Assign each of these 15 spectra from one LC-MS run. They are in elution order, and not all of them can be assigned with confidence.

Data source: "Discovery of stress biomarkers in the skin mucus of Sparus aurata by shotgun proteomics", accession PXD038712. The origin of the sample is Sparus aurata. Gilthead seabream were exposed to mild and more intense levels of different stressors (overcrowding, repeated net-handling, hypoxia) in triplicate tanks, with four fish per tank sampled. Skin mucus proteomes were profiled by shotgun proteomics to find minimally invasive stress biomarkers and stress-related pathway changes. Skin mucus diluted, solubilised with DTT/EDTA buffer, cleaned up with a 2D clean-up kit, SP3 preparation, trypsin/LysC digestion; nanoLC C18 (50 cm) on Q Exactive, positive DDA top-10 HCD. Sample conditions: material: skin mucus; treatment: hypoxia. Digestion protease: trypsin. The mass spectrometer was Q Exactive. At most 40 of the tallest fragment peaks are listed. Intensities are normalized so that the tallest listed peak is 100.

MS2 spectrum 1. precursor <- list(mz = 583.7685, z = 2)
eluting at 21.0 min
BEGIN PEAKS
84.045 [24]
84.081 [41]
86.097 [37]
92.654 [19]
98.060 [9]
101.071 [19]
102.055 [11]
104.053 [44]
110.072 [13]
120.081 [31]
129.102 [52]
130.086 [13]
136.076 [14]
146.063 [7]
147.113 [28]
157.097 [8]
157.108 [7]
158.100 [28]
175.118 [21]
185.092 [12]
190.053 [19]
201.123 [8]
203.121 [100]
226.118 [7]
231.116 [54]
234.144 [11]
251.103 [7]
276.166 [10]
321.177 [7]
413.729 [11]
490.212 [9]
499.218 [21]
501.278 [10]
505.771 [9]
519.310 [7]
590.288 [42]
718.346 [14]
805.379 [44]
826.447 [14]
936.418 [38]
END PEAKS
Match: MVMSQGGTAER
ID confidence: 0.99
PTMs: none | Elemental formula: C45H79N15O17S2 | Bond coverage: 5 of 10 | Precursor neutral mass: 1165.522 Da
Fragment assignments: {"y1": 175.118, "y6": 590.288, "y7": 718.346, "y8": 805.379, "y9": 936.418, "b2": 231.116, "y1-H2O": 157.108, "a2": 203.121, "immonium E-H2O": 84.045, "immonium Q": 101.071, "immonium E": 102.055, "immonium M": 104.053}

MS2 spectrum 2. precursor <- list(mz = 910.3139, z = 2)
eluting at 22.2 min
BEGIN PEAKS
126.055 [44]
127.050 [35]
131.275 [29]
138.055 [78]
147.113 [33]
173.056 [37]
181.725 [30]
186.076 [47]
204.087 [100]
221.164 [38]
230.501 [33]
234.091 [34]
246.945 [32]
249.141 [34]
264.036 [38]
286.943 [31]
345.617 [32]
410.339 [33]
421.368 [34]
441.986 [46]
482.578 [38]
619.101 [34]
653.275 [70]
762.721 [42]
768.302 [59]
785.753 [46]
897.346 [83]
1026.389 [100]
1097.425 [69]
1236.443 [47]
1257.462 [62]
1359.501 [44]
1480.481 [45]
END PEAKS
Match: GDEC[Carbamidomethyl]TC[Carbamidomethyl]AEEDC[Carbamidomethyl]SMQK
ID confidence: 0.99
PTMs: carbamidomethylation on C4, carbamidomethylation on C6 and carbamidomethylation on C11 | Elemental formula: C66H106N20O32S4 | Bond coverage: 8 of 14 | Precursor neutral mass: 1818.613 Da
Fragment assignments: {"y1": 147.113, "y5": 653.275, "y6": 768.302, "y7": 897.346, "y8": 1026.389, "y9": 1097.425, "y10": 1257.462, "b2": 173.056}

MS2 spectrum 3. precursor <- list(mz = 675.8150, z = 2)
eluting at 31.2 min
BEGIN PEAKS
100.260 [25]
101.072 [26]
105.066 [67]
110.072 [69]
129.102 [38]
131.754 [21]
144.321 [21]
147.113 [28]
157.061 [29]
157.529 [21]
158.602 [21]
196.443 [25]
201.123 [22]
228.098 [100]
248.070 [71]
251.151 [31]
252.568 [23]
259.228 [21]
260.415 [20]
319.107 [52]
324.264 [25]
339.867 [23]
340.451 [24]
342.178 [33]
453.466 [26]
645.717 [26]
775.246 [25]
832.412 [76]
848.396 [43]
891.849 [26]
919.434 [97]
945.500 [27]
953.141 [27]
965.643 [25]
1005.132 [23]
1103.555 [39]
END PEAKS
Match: SC[Carbamidomethyl]ALAEDTQEVK
ID confidence: 0.90
PTMs: carbamidomethylation on C2 | Elemental formula: C54H91N15O23S | Bond coverage: 5 of 11 | Precursor neutral mass: 1349.615 Da
Fragment assignments: {"y1": 147.113, "y7": 848.396, "y8": 919.434, "y10": 1103.555, "b2": 248.070, "b3": 319.107, "y1-H2O": 129.102, "immonium Q": 101.072}

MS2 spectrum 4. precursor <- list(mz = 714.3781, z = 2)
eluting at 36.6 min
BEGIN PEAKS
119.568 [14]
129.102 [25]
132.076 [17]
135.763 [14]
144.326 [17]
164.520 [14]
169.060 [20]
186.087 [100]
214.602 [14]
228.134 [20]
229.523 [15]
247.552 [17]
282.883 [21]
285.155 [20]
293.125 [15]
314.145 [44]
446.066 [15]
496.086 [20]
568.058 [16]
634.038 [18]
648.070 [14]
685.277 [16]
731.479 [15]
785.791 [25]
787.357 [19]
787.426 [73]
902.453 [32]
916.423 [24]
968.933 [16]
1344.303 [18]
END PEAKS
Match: GQVQLDPQTVQSK
ID confidence: 0.90
PTMs: none | Elemental formula: C60H102N18O22 | Bond coverage: 4 of 12 | Precursor neutral mass: 1426.742 Da
Fragment assignments: {"y7": 787.426, "y8": 902.453, "b2": 186.087, "b3": 285.155, "y1-H2O": 129.102, "b2-NH3": 169.060}

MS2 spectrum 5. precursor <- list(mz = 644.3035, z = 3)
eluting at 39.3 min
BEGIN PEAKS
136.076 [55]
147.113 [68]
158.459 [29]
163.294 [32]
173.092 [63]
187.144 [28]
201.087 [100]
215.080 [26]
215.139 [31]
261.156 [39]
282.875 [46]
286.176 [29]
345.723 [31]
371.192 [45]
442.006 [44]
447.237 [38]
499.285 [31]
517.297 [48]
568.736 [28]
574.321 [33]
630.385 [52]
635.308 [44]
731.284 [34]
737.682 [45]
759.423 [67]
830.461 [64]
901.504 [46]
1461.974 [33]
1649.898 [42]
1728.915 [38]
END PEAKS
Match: KEEDNDQGNAAELEQLK
ID confidence: 0.90
PTMs: none | Elemental formula: C78H127N23O34 | Bond coverage: 7 of 16 | Precursor neutral mass: 1929.889 Da
Fragment assignments: {"y1": 147.113, "y4": 517.297, "y5": 630.385, "y6": 759.423, "y7": 830.461, "y8": 901.504, "b6": 731.284, "y4-H2O": 499.285, "int LEQ": 371.192}

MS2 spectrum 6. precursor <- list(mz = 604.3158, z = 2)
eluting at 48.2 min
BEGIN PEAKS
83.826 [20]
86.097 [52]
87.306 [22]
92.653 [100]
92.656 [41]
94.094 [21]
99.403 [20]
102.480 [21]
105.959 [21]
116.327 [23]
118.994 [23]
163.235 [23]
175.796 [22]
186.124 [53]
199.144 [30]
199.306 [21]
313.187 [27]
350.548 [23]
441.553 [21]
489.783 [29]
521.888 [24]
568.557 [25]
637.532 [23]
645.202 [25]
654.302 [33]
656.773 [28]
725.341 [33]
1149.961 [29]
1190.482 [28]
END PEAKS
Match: VVNVAAGVC[Carbamidomethyl]YR
ID confidence: 0.90
PTMs: carbamidomethylation on C9 | Elemental formula: C52H86N16O15S | Bond coverage: 4 of 10 | Precursor neutral mass: 1206.617 Da
Fragment assignments: {"y5": 654.302, "y6": 725.341, "b2": 199.144, "b3": 313.187}

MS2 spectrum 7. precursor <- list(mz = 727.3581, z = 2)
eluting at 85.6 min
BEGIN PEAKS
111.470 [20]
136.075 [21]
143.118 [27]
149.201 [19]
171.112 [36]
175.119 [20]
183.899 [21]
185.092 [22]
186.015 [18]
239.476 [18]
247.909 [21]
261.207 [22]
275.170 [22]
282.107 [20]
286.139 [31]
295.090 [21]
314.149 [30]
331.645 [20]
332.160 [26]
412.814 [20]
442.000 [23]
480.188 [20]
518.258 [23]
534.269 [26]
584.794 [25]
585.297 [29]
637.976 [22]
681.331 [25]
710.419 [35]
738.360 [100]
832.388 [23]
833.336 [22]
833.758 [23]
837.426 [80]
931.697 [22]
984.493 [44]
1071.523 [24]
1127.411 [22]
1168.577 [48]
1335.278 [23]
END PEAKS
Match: VADPSFVGFC[Carbamidomethyl]VQK
ID confidence: 0.99
PTMs: carbamidomethylation on C10 | Elemental formula: C66H100N16O19S | Bond coverage: 9 of 12 | Precursor neutral mass: 1452.702 Da
Fragment assignments: {"y2": 275.170, "y4": 534.269, "y5": 681.331, "y6": 738.360, "y7": 837.426, "y8": 984.493, "y9": 1071.523, "y10": 1168.577, "y10++": 584.794, "b2": 171.112, "b3": 286.139, "a2": 143.118, "int PS": 185.092, "int PSF-H2O": 314.149, "int PSF": 332.160, "y10++ isotope": 585.297}

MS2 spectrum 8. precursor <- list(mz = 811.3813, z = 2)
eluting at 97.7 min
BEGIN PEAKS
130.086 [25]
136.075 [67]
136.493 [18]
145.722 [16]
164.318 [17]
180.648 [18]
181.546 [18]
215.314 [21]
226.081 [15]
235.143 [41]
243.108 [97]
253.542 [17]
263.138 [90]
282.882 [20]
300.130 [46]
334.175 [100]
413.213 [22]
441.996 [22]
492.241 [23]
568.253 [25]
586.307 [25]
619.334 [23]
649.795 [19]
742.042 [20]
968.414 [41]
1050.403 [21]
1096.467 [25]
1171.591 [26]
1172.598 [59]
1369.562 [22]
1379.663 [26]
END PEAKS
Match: NQGLLQAAEEC[Carbamidomethyl]FNK
ID confidence: 0.90
PTMs: carbamidomethylation on C11 | Elemental formula: C68H108N20O24S | Bond coverage: 6 of 13 | Precursor neutral mass: 1620.748 Da
Fragment assignments: {"y4": 568.253, "y8": 968.414, "y9": 1096.467, "y12": 1379.663, "b2": 243.108, "b3": 300.130, "b4": 413.213, "y1-NH3": 130.086, "b2-NH3": 226.081}

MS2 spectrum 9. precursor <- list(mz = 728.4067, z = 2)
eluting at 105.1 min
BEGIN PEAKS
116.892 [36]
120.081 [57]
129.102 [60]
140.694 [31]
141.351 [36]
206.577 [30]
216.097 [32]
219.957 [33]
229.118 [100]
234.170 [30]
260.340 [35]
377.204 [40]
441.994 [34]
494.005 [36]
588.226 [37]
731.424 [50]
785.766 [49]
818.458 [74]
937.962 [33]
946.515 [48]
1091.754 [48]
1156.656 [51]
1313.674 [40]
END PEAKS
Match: VEAPLQSLLEQTK
ID confidence: 0.90
PTMs: none | Elemental formula: C64H110N16O22 | Bond coverage: 5 of 12 | Precursor neutral mass: 1454.799 Da
Fragment assignments: {"y6": 731.424, "y7": 818.458, "y8": 946.515, "y10": 1156.656, "b2": 229.118, "y1-H2O": 129.102}

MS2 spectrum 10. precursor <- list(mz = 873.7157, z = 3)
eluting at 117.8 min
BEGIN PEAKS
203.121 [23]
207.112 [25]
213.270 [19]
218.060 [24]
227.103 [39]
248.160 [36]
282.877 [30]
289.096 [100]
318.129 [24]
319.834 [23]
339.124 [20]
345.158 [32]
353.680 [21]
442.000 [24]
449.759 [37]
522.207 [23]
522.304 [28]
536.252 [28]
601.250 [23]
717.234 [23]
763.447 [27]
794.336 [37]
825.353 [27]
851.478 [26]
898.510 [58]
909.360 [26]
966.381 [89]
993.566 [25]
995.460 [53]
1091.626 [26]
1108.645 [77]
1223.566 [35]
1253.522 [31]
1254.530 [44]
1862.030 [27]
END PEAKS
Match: AESFFQTESPELSSIGDEEETMR
ID confidence: 0.60
Lower-ranked matches: something else [0.40]
Precursor neutral mass: 2618.125 Da
Fragment assignments: {"y4": 536.252, "y6": 794.336, "y7": 909.360, "y8": 966.381, "b11": 1253.522, "b11 isotope": 1254.530}

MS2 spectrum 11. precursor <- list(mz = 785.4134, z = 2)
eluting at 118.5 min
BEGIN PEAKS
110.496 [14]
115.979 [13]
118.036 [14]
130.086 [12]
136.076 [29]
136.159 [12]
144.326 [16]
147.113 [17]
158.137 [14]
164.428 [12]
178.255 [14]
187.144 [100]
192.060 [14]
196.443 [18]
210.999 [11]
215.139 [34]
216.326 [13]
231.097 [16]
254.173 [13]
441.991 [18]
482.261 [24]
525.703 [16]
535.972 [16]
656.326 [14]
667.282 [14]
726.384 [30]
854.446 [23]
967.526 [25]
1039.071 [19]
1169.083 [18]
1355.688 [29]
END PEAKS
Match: TLTESALQMLYTAK
ID confidence: 0.90
PTMs: none | Elemental formula: C69H116N16O23S | Bond coverage: 6 of 13 | Precursor neutral mass: 1568.812 Da
Fragment assignments: {"y1": 147.113, "y4": 482.261, "y6": 726.384, "y7": 854.446, "y8": 967.526, "y12": 1355.688, "b2": 215.139, "y1-NH3": 130.086, "a2": 187.144, "int TE": 231.097, "immonium Y": 136.076}

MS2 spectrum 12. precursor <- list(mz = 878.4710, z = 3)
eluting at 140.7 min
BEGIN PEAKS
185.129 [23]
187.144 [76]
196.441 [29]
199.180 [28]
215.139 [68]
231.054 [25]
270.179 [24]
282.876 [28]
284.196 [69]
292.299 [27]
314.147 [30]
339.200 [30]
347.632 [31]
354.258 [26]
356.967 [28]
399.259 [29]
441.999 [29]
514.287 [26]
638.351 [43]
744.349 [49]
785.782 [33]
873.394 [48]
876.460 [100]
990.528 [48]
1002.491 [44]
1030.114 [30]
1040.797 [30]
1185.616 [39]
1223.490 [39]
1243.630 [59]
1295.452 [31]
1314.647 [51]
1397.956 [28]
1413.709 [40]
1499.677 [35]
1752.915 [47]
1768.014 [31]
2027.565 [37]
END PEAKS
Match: VALIEEGGIPQLVEALKEPDDELR
ID confidence: 0.90
PTMs: none | Elemental formula: C116H193N29O40 | Bond coverage: 7 of 23 | Precursor neutral mass: 2632.391 Da
Fragment assignments: {"y6": 744.349, "y7": 873.394, "y10": 1185.616, "y11": 1314.647, "y12": 1413.709, "y15++": 876.460, "b3": 284.196, "int IPQ": 339.200, "int PQLVEA": 638.351}

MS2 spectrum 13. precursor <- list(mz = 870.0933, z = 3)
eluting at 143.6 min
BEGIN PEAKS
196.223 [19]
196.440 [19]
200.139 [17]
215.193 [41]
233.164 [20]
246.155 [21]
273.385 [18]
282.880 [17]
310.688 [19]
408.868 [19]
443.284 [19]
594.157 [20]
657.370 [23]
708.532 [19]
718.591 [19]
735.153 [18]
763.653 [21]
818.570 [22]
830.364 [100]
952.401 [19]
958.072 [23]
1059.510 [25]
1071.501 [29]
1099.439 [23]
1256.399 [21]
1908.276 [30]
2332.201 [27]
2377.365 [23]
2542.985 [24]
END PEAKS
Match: NLPAQATEYAFAFIQIPQDEDAR
ID confidence: 0.60
Lower-ranked matches: something else [0.40]
Precursor neutral mass: 2607.258 Da
Fragment assignments: {"y2": 246.155, "y7": 830.364, "y9": 1071.501, "b10": 1059.510, "a2": 200.139}

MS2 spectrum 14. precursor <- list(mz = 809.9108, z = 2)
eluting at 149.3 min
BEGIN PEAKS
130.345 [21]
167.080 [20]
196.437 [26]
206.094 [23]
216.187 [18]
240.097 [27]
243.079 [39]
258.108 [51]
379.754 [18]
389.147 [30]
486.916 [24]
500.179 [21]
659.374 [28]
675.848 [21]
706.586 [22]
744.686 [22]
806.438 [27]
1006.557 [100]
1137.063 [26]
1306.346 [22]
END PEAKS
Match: [Gln->pyro-Glu]-QMEQISLFLQAAEK
ID confidence: 0.90
PTMs: cyclisation to pyroglutamate on the N-terminus | Elemental formula: C72H115N17O23S | Bond coverage: 5 of 13 | Precursor neutral mass: 1617.807 Da
Fragment assignments: {"y6": 659.374, "y7": 806.438, "y9": 1006.557, "b2": 243.079, "b4": 500.179, "int MEQ": 389.147}

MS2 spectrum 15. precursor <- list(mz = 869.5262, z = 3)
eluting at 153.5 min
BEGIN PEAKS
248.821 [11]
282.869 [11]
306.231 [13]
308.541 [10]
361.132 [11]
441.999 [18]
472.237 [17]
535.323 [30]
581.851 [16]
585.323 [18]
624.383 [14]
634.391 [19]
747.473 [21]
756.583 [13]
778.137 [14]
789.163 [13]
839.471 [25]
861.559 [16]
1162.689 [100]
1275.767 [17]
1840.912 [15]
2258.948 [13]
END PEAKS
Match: ITQELPPVLQVLIPLLQSPLAAPR
ID confidence: 0.90
PTMs: none | Elemental formula: C122H208N30O32 | Bond coverage: 6 of 23 | Precursor neutral mass: 2605.557 Da
Fragment assignments: {"y6": 624.383, "y8": 839.471, "y11": 1162.689, "y11++": 581.851, "y12": 1275.767, "b4": 472.237, "b5": 585.323, "int PPVLQ": 535.323, "int PPVLQV": 634.391}